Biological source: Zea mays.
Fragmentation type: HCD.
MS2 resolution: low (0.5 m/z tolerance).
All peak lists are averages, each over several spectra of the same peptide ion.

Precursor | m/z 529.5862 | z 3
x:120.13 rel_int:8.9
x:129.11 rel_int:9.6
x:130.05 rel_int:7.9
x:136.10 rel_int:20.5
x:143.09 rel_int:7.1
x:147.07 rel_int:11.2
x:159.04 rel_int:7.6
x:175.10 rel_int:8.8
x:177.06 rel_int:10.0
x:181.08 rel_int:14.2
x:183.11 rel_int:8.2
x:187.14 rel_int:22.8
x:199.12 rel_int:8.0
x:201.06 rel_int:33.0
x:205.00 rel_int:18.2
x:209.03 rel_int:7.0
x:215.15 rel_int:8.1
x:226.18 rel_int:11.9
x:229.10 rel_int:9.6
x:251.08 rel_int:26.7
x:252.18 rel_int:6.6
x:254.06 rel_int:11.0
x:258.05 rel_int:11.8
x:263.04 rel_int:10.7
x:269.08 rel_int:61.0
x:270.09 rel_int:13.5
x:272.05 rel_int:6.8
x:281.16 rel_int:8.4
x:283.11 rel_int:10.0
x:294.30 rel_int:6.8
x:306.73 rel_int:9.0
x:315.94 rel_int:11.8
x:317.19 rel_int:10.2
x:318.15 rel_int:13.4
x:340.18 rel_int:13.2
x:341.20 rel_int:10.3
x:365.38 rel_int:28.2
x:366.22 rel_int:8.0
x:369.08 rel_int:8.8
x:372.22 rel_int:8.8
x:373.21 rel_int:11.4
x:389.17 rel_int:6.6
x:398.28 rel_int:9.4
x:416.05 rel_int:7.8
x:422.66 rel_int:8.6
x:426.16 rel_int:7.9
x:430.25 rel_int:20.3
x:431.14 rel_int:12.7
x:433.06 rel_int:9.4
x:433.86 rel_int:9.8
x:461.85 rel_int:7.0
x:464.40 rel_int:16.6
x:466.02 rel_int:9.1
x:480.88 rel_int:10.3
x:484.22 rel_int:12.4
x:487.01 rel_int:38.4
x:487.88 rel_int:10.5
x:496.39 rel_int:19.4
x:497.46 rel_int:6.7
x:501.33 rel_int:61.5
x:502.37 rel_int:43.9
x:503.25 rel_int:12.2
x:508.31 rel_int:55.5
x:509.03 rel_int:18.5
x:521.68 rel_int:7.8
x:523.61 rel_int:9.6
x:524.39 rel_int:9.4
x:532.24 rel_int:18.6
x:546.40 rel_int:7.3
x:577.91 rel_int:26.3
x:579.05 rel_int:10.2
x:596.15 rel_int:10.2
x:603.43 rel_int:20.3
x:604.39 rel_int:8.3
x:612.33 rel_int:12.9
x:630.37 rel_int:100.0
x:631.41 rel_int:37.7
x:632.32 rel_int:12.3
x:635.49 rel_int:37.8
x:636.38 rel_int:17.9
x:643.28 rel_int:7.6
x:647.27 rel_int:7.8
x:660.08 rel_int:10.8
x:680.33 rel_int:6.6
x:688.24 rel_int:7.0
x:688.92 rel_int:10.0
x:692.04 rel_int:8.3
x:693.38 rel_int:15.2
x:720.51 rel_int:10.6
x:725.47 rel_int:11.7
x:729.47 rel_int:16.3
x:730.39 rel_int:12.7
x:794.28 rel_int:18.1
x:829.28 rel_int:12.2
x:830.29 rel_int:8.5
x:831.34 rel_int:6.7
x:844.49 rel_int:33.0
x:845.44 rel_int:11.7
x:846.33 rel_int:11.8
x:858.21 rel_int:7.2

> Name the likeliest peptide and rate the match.
M(+15.99)GLDYM(+15.99)DVEALK(+42.01)K
Confidence in the match: 95%
Also possible: M(+15.99)GLDYM(+15.99)DVEALKK(+42.01), probability 5%

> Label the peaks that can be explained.
630.37 -> y5+, 501.33 -> y4+, 635.49 -> y10++, 631.41 -> y5+ isotope, 844.49 -> y7+, 365.38 -> y6++, 577.91 -> y9++, 136.10 -> Y immonium, 430.25 -> y3+, 496.39 -> y8++, 205.00 -> b2+, 729.47 -> y6+, 318.15 -> b3+, 612.33 -> y5-H2O+, 845.44 -> y7+ isotope, 147.07 -> y1+, 720.51 -> y12++, 596.15 -> b5+, 317.19 -> y2+, 177.06 -> a2+, 129.11 -> y1-H2O+, 372.22 -> b6++, 422.66 -> y7++, 692.04 -> y11++, 858.21 -> b7+

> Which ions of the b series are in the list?
b2, b3, b5, b6 and b7.

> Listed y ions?
y1, y2, y3, y4, y5, y6, y7, y8, y9, y10, y11 and y12.